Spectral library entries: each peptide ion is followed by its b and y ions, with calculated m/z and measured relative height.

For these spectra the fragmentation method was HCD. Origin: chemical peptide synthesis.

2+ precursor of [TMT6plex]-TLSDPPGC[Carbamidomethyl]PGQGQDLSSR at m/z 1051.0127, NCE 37
646.361 | 100.0 b_4
1455.665 | 23.0 y_14
462.267 | 20.0 y_4
331.218 | 19.0 b_1
531.334 | 11.0 b_3
444.302 | 10.0 b_2
1044.507 | 8.0 y_10
728.336 | 6.0 y_14 2+
1261.559 | 6.0 y_12
175.119 | 3.0 y_1
762.374 | 3.0 y_7
1057.519 | 3.0 b_8
1358.612 | 3.0 y_13
349.183 | 2.0 y_3
743.414 | 2.0 b_5
262.151 | 1.0 y_2
522.757 | 1.0 y_10 2+
577.294 | 1.0 y_5

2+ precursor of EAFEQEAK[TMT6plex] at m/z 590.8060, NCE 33
447.313 | 100.0 y_2
576.355 | 96.0 y_3
704.414 | 66.0 y_4
376.276 | 62.0 y_1
833.457 | 33.0 y_5
201.087 | 32.0 b_2
348.155 | 14.0 b_3
477.198 | 9.0 b_4
352.711 | 6.0 y_4 2+
490.766 | 6.0 y_6 2+
605.257 | 4.0 b_5
980.525 | 4.0 y_6
734.299 | 3.0 b_6

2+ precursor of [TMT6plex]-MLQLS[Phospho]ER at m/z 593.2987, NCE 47
175.119 | 100.0 y_1
361.211 | 84.0 b_1
474.295 | 63.0 b_2
602.353 | 39.0 b_3
304.162 | 13.0 y_2
715.437 | 2.0 b_4

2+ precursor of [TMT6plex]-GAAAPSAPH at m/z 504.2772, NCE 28
755.425 | 100.0 b_7
253.130 | 63.0 y_2
156.077 | 42.0 y_1
500.303 | 27.0 b_4
684.388 | 23.0 b_6
508.251 | 5.0 y_5
324.167 | 4.0 y_3
429.266 | 3.0 b_3
358.229 | 1.0 b_2
597.356 | 1.0 b_5
721.363 | 1.0 y_8

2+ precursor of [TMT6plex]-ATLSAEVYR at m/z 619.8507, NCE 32
802.451 | 100.0 b_6
175.119 | 62.0 y_1
901.519 | 54.0 b_7
437.251 | 43.0 y_3
938.494 | 34.0 y_8
301.207 | 32.0 b_1
673.408 | 22.0 b_5
1064.583 | 22.0 b_8
602.371 | 16.0 b_4
515.339 | 14.0 b_3
402.255 | 13.0 b_2
837.446 | 13.0 y_7
724.362 | 12.0 y_6
338.182 | 6.0 y_2
637.330 | 5.0 y_5

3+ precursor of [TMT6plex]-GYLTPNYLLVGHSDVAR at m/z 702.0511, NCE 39
664.387 | 100.0 b_4
875.482 | 85.0 b_6
741.364 | 62.0 y_7
840.432 | 49.0 y_8
563.339 | 38.0 b_3
953.516 | 38.0 y_9
345.224 | 30.0 y_3
1038.546 | 30.0 b_7
547.283 | 23.0 y_5
175.119 | 18.0 y_1
684.342 | 18.0 y_6
450.255 | 17.0 b_2
342.675 | 11.0 y_6 2+
371.186 | 11.0 y_7 2+
1066.600 | 11.0 y_10
1151.630 | 11.0 b_8
460.251 | 8.0 y_4
420.720 | 7.0 y_8 2+
246.156 | 4.0 y_2
1229.664 | 4.0 y_11
287.192 | 3.0 b_1
477.262 | 3.0 y_9 2+
1264.714 | 3.0 b_9
1440.759 | 2.0 y_13
533.804 | 1.0 y_10 2+

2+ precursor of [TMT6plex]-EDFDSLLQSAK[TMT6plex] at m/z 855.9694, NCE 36
736.335 | 100.0 b_4
474.240 | 90.0 b_2
534.345 | 57.0 y_3
975.604 | 57.0 y_7
376.276 | 54.0 y_1
936.451 | 49.0 b_6
662.403 | 48.0 y_4
823.367 | 41.0 b_5
775.488 | 40.0 y_5
1049.535 | 40.0 b_7
447.313 | 35.0 y_2
359.213 | 31.0 b_1
1177.594 | 27.0 b_8
1237.699 | 24.0 y_9
1352.726 | 16.0 y_10
621.308 | 12.0 b_3
888.572 | 12.0 y_6
1090.631 | 12.0 y_8
1264.626 | 12.0 b_9
1335.663 | 7.0 b_10

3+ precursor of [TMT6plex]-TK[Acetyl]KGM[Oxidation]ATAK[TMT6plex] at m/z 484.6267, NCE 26
548.361 | 100.0 y_3
447.313 | 94.0 y_2
619.398 | 81.0 y_4
376.276 | 56.0 y_1
452.760 | 49.0 b_6 2+
417.241 | 42.0 b_5 2+
315.213 | 31.0 b_3 2+
343.724 | 20.0 b_4 2+
503.284 | 17.0 b_7 2+
629.418 | 14.0 b_3
823.455 | 11.0 y_6
538.802 | 8.0 b_8 2+
686.440 | 6.0 b_4
766.433 | 5.0 y_5
412.231 | 4.0 y_6 2+

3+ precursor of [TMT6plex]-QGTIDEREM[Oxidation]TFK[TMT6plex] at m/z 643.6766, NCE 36
744.409 | 100.0 b_5
593.310 | 63.4 y_7 2+
523.344 | 28.1 y_2
358.229 | 14.6 b_1
376.276 | 14.6 y_1
624.392 | 13.4 y_3
516.298 | 12.2 b_3
629.382 | 9.8 b_4
515.280 | 7.3 b_7 2+
873.452 | 7.3 b_6
786.400 | 6.1 y_11 2+
528.789 | 4.9 y_6 2+
415.250 | 3.7 b_2
579.801 | 2.4 b_8 2+
900.470 | 2.4 y_5
771.427 | 1.2 y_4